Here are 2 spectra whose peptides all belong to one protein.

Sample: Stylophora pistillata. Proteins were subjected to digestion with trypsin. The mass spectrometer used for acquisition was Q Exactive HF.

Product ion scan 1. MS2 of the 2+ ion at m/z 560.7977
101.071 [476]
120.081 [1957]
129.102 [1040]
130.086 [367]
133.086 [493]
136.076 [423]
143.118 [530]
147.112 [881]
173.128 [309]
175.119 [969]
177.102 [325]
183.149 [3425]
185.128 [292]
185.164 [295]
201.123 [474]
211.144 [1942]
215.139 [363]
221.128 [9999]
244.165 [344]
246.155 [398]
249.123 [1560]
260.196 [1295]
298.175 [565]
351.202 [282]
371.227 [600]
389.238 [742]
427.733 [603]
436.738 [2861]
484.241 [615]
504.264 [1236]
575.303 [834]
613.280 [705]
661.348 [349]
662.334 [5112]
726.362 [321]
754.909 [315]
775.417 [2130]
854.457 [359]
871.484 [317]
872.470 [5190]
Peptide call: TFPLSAN[Deamidated]ELK
ID confidence: 0.99
Interpreted peaks:
y1+ 147.112
y2+ 260.196
y3+ 389.238
y4+ 504.264
y5+ 575.303
y6+ 662.334
y7+ 775.417
y8+ 872.470
y8++ 436.738
b2+ 249.123
y1-H2O+ 129.102
y1-NH3+ 130.086
y3-H2O+ 371.227
y8-H2O+ 854.457
y8-H2O++ 427.733
a2+ 221.128
int. LS-CO 173.128
int. PL-CO 183.149
int. LS 201.123
int. PL 211.144
int. PLS 298.175
int. PLSAN[Deamidated] 484.241
int. PLSAN[Deamidated]E 613.280
Imm-F 120.081

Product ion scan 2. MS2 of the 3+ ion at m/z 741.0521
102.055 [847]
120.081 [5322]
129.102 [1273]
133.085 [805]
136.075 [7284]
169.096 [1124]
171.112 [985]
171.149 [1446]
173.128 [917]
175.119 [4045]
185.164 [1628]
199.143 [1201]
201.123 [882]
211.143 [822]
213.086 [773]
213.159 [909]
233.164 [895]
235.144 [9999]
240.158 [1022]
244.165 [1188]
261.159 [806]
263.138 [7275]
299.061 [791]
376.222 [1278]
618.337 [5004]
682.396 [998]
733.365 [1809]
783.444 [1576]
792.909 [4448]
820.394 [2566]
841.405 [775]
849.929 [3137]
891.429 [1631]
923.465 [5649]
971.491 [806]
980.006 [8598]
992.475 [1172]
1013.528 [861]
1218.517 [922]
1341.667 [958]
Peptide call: YVLFNPREPLTASN[Deamidated]GLC[Carbamidomethyl]LR
ID confidence: 0.99
Interpreted peaks:
y1+ 175.119
y5+ 618.337
y6+ 733.365
y7+ 820.394
y8+ 891.429
y9+ 992.475
y14++ 792.909
y15++ 849.929
y16++ 923.465
y17++ 980.006
b2+ 263.138
b3+ 376.222
y17-NH3++ 971.491
a2+ 235.144
int. GL 171.112
int. VL-CO 185.164
int. PL 211.143
int. VL 213.159
int. LF-CO 233.164
int. LF 261.159
Imm-E 102.055
Imm-F 120.081
Imm-Y 136.075

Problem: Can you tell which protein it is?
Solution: Collagen alpha-6(VI) chain (COL6A6, A0A2B4SLF6).